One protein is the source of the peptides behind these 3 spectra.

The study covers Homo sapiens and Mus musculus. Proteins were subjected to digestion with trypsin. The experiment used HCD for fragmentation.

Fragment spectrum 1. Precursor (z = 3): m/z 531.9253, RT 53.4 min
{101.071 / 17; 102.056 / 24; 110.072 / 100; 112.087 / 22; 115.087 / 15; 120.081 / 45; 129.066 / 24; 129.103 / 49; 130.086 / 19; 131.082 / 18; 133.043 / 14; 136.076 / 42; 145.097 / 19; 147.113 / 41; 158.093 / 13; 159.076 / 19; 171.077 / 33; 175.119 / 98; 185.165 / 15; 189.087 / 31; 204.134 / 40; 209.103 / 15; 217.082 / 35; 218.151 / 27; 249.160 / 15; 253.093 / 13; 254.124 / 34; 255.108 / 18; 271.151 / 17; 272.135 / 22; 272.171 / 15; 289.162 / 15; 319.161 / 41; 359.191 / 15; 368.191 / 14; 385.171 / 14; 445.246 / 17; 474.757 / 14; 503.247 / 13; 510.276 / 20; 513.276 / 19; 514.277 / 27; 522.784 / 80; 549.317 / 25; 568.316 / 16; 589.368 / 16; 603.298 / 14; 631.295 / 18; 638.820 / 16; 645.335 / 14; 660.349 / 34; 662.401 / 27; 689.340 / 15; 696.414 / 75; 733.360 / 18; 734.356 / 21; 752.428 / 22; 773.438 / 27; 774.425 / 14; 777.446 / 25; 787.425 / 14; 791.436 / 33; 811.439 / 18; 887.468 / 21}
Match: TDTAADAHDPARPGAK
Posterior probability: 0.99
Not ruled out: none
Fragment matches: H immonium (110.072), R-17 immonium (112.087), y1-18 (129.103), y1-17 (130.086), y1 (147.113), a2 (189.087), b2 (217.082), y2 (218.151), y9^2+ (474.757), y10^2+ (510.276), y12^2+ (603.298), y13^2+ (638.820), y14^2+ (689.340), y7 (696.414), y8 (811.439)

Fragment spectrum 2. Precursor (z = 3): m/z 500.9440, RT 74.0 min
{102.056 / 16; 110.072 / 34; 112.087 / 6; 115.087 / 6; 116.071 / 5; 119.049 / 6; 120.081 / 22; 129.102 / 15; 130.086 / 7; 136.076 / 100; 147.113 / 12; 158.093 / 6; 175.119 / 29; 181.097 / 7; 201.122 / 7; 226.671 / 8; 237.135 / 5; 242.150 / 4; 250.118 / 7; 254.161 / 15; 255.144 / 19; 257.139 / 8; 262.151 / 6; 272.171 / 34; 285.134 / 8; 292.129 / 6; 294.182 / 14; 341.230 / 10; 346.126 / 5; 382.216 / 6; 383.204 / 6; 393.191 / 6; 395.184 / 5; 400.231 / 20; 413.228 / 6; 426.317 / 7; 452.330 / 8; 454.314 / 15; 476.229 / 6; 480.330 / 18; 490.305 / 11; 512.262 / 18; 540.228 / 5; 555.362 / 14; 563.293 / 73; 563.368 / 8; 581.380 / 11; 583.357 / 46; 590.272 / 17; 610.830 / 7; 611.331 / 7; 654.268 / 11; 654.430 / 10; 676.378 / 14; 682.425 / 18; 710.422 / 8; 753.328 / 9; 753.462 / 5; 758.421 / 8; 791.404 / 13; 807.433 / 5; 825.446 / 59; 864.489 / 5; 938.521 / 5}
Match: PRLLTEDIYQPR
Posterior probability: 0.99
Not ruled out: none
Fragment matches: E immonium (102.056), R-17 immonium (112.087), Y immonium (136.076), y1-17 (158.093), y1 (175.119), b2-17 (237.135), b2 (254.161), y2-17 (255.144), y2 (272.171), int(YQ) (292.129), int(TED) (346.126), y3-17 (383.204), y3 (400.231), b7^2+ (413.228), b4 (480.330), y4 (563.293), b5-18 (563.368), b5 (581.380), y5 (676.378), a6 (682.425), b6 (710.422), y6 (791.404), b7-18 (807.433), b7 (825.446)

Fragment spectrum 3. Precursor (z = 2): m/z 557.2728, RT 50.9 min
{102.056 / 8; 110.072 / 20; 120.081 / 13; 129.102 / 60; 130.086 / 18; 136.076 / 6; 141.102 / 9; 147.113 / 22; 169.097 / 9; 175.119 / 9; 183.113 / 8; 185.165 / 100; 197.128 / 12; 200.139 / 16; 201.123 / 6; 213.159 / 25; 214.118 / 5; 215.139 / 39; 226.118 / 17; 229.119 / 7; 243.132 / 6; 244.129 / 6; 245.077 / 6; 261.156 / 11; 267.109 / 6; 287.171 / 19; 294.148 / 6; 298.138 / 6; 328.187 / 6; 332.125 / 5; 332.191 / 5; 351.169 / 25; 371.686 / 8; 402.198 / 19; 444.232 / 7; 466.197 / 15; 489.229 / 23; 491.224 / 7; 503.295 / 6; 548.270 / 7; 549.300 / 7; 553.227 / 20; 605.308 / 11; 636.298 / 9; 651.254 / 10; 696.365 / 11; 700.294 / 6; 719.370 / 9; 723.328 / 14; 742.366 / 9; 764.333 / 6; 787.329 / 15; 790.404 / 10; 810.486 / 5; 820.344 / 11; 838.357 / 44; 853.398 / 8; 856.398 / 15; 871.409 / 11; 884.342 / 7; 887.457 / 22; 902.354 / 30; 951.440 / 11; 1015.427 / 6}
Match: EIEHC(+57.02)LANK
Posterior probability: 0.99
Not ruled out: none
Fragment matches: a1 (102.056), H immonium (110.072), y1-18 (129.102), y1-17 (130.086), y1 (147.113), a2 (215.139), b2 (243.132), y2-17 (244.129), y2 (261.156), y3 (332.191), y6^2+ (371.686), b4-18 (491.224), precursor-18^2+ (548.270), y5 (605.308), b5-18 (651.254), y6 (742.366), b6-18 (764.333), y7 (871.409)

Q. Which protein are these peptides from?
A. Alpha-2-macroglobulin (A2M, Q7SIH1, Bos taurus).